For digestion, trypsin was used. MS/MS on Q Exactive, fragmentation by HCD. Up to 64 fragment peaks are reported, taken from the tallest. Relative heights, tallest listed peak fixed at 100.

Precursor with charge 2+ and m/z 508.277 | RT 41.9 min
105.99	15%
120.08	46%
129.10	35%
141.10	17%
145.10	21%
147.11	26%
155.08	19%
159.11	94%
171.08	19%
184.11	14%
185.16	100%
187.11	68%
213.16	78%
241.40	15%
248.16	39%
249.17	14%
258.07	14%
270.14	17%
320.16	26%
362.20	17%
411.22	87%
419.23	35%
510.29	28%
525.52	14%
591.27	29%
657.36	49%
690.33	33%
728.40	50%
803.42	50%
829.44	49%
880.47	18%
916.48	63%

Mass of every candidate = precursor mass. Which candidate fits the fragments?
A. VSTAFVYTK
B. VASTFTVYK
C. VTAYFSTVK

Choice A (VSTAFVYTK). b and y ion matches: 9 for A, 4 for B and 2 for C.

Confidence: 0.99
Peaks accounted for:
147.11,y1
248.16,y2
411.22,y3
510.29,y4
657.36,y5
728.40,y6
829.44,y7
916.48,y8
187.11,b2
129.10,y1-H2O
270.14,b3-H2O
159.11,a2
320.16,int TAF
419.23,int TAFV
120.08,F immonium